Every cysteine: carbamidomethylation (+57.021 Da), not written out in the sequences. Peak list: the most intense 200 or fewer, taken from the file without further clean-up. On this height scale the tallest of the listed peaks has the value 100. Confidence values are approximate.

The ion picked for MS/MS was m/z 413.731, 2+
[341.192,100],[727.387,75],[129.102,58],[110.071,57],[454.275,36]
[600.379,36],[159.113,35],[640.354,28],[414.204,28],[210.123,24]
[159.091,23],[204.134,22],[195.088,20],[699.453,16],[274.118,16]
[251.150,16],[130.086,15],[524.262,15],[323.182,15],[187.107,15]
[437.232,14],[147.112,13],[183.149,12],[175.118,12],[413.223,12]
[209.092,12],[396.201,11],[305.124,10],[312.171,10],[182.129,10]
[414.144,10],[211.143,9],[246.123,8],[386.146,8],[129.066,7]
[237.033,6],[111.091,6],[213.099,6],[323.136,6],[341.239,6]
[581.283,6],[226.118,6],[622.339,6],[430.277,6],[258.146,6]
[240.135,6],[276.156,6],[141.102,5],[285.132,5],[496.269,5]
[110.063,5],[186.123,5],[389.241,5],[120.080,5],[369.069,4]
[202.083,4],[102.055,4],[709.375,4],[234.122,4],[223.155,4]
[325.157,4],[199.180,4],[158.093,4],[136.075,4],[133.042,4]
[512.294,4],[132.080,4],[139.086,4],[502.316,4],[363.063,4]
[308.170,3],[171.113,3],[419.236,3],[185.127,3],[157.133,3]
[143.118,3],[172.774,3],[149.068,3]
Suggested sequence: VSWIHGK [99%]
Molecular formula: C39H59N11O9
Calculated mass: 825.4497 Da
Cleavages seen: 6 of 6
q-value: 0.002
Measured neutral mass: 825.447 Da
Assigned peaks: [(341.19, "y3"), (727.39, "y6"), (129.10, "y1-18"), (110.07, "immonium H"), (454.28, "y4"), (159.11, "a2"), (640.35, "y5"), (159.09, "immonium W"), (204.13, "y2"), (195.09, "internal HG"), (274.12, "internal SW"), (251.15, "internal IH"), (130.09, "y1-17"), (524.26, "internal SWIH"), (323.18, "y3-18"), (187.11, "b2"), (437.23, "internal WIH"), (147.11, "y1"), (312.17, "b5^2"), (246.12, "internal SW-28"), (186.12, "y2-18"), (709.38, "y6-18"), (223.16, "internal IH-28"), (308.17, "internal IHG")]

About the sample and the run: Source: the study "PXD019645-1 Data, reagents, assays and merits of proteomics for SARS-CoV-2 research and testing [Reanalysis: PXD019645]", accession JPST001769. For digestion, trypsin was used. Recorded on Orbitrap Fusion Lumos.